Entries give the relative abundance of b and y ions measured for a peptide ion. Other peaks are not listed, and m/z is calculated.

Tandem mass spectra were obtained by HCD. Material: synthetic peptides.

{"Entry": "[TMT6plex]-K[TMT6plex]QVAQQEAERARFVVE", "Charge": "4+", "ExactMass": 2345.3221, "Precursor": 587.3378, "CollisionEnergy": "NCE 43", "peaks": [[148.060, 61, "y1"], [247.129, 29, "y2"], [294.218, 44, "b1++"], [358.247, 70, "b2++"], [407.781, 76, "b3++"], [438.756, 20, "y7++"], [443.300, 95, "b4++"], [507.329, 100, "b5++"], [538.796, 36, "y9++"], [542.982, 8, "b10+++"], [566.661, 15, "b11+++"], [571.358, 45, "b6++"], [587.428, 85, "b1"], [635.880, 30, "b7++"], [649.367, 11, "y5"], [671.398, 11, "b8++"], [720.404, 19, "y6"], [735.919, 11, "b9++"], [766.894, 13, "y13++"], [816.429, 12, "y14++"], [880.458, 11, "y15++"]]}

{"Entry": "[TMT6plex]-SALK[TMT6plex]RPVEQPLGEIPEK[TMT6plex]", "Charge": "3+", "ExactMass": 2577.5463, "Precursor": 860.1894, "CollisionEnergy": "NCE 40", "peaks": [[301.689, 3, "y3++"], [317.202, 12, "b1"], [376.276, 79, "y1"], [388.239, 9, "b2"], [501.323, 6, "b3"], [505.318, 9, "y2"], [507.845, 6, "b5++"], [602.371, 100, "y3"], [670.427, 22, "b8++"], [715.455, 16, "y4"], [734.456, 13, "b9++"], [782.982, 8, "b10++"], [839.524, 9, "b11++"], [868.035, 12, "b12++"], [901.519, 15, "y6"], [932.556, 51, "b13++"], [989.099, 10, "b14++"], [1111.656, 13, "y8"], [1339.846, 5, "b8"], [1467.905, 4, "b9"], [1864.106, 5, "b13"]]}

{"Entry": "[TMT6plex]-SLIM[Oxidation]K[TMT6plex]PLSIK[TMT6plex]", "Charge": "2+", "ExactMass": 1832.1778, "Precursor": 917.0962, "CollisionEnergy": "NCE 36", "peaks": [[317.202, 25, "b1"], [376.276, 66, "y1"], [430.286, 43, "b2"], [489.360, 19, "y2"], [543.370, 42, "b3"], [572.397, 7, "y6++"], [576.392, 27, "y3"], [629.404, 7, "b7++"], [645.915, 6, "y7++"], [672.920, 7, "b8++"], [689.476, 5, "y4"], [690.406, 6, "b4"], [729.462, 4, "b9++"], [786.529, 100, "y5"], [1047.664, 15, "b5"], [1143.786, 22, "y6"], [1257.801, 4, "b7"], [1290.822, 5, "y7"]]}

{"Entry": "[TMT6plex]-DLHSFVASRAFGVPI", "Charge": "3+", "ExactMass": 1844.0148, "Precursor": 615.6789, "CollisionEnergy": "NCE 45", "peaks": [[132.102, 2, "y1"], [229.155, 100, "y2"], [298.174, 16, "b3++"], [341.690, 27, "b4++"], [345.197, 82, "b1"], [415.224, 14, "b5++"], [458.281, 64, "b2"], [464.758, 7, "b6++"], [500.277, 8, "b7++"], [595.340, 15, "b3"], [621.843, 9, "b9++"], [657.362, 4, "b10++"], [682.372, 9, "b4"], [730.896, 4, "b11++"], [759.407, 17, "b12++"], [829.441, 4, "b5"], [917.520, 7, "y9"], [928.509, 6, "b6"], [1016.589, 5, "y10"], [1163.657, 2, "y11"]]}

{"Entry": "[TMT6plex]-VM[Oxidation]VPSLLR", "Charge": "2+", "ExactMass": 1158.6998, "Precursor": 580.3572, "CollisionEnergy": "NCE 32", "peaks": [[175.119, 100, "y1"], [288.203, 5, "y2"], [329.239, 47, "b1"], [401.287, 4, "y3"], [476.274, 15, "b2"], [575.342, 34, "b3"], [585.372, 40, "y5"], [684.440, 15, "y6"], [759.427, 19, "b5"], [831.476, 19, "y7"], [872.511, 42, "b6"], [985.595, 25, "b7"]]}

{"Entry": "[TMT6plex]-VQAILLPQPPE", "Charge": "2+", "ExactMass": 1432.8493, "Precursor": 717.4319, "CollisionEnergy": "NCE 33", "peaks": [[245.113, 29, "y2"], [329.239, 2, "b1"], [342.166, 100, "y3"], [457.297, 3, "b2"], [528.334, 7, "b3"], [567.277, 2, "y5"], [641.418, 18, "b4"], [754.502, 31, "b5"], [867.586, 38, "b6"], [1092.698, 10, "b8"]]}

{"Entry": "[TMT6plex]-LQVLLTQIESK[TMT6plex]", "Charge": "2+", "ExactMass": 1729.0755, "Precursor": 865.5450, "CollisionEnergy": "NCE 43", "peaks": [[343.254, 58, "b1"], [376.276, 20, "y1"], [463.308, 35, "y2"], [471.313, 100, "b2"], [570.381, 56, "b3"], [592.350, 19, "y3"], [683.465, 44, "b4"], [705.434, 12, "y4"], [796.549, 19, "b5"], [833.493, 6, "y5"], [897.597, 8, "b6"], [934.541, 12, "y6"], [1025.656, 5, "b7"], [1047.625, 7, "y7"], [1138.740, 2, "b8"], [1160.709, 5, "y8"], [1259.777, 3, "y9"], [1267.782, 1, "b9"], [1387.836, 1, "y10"]]}

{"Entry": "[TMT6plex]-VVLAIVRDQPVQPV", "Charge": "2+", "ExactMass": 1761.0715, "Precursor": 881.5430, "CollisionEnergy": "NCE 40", "peaks": [[118.086, 8, "y1"], [215.139, 53, "y2"], [329.239, 100, "b1"], [343.198, 2, "y3"], [428.307, 65, "b2"], [490.845, 6, "b7++"], [539.319, 3, "y5"], [541.391, 42, "b3"], [548.358, 31, "b8++"], [612.428, 60, "b4"], [660.914, 18, "b10++"], [710.448, 15, "b11++"], [725.512, 49, "b5"], [774.477, 23, "b12++"], [824.581, 19, "b6"], [1037.574, 7, "y9"], [1095.709, 14, "b8"], [1150.658, 9, "y10"], [1221.695, 17, "y11"], [1223.767, 4, "b9"], [1334.779, 24, "y12"], [1419.889, 5, "b11"], [1433.848, 29, "y13"], [1547.947, 3, "b12"]]}